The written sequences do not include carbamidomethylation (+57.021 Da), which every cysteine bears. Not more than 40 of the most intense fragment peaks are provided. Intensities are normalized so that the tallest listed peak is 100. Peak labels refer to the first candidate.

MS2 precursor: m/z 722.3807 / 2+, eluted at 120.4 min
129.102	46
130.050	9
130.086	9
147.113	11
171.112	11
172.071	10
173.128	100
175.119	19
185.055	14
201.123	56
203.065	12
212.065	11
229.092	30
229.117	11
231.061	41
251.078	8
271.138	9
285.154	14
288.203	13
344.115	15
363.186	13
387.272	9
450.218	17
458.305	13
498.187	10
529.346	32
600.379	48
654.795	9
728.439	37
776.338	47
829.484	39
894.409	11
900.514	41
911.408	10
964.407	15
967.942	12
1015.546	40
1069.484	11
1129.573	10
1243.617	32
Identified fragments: 171.112 -> internal AV, 173.128 -> a2, 175.119 -> y1, 201.123 -> b2, 229.092 -> internal NN, 271.138 -> internal QAA, 288.203 -> y2, 387.272 -> y3, 458.305 -> y4, 529.346 -> y5, 600.379 -> y6, 728.439 -> y7, 829.484 -> y8, 900.514 -> y9, 1015.546 -> y10, 1129.573 -> y11, 1243.617 -> y12
First choice: TVNNDATQAAAVIR
Certainty: high, 99%
Next best: none
Formula: C59H102N20O22
Precursor error: -0.6 ppm
Matched intensity: 60%
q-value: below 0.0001

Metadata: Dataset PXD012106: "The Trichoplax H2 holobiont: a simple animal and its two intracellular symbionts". The analysed material came from Trichoplax sp. H2. Recorded for this sample: material: whole animals. Proteins were digested with trypsin. Spectra from Q Exactive, fragmentation method HCD.